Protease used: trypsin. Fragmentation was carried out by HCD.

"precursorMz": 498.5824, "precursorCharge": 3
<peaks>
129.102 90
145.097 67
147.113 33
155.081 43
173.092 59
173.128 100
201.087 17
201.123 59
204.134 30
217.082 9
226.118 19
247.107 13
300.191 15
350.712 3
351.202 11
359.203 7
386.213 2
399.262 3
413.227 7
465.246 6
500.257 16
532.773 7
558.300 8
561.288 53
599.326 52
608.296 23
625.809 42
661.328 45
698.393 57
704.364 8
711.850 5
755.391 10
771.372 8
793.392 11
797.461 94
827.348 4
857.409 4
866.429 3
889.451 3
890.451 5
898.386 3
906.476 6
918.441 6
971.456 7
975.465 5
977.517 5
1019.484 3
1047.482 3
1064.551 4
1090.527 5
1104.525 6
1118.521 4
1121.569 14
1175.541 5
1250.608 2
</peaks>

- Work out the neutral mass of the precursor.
  First m/z − 1.00728, then × 3: 1492.725 Da.

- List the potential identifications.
  ATAEGSAGRVENFGK (0.99)

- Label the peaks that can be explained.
  147.113: y1 +K | 204.134: y2 +G | 351.202: y3 +F | 465.246: y4 +N | 906.476: y8 | 977.517: y9 +A | 1064.551: y10 +S | 532.773: y10^2 | 1121.569: y11 +G | 561.288: y11^2 | 1250.608: y12 +E | 625.809: y12^2 | 661.328: y13^2 +A | 711.850: y14^2 +T | 173.092: b2 +AT | 129.102: y1-18 | 889.451: y8-17 | 155.081: b2-18 | 226.118: b3-18 | 145.097: a2 | 201.087: internal AE

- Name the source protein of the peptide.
  Rab11 family-interacting protein 1 (RAB11FIP1, Q6WKZ4), residues 1130 to 1144.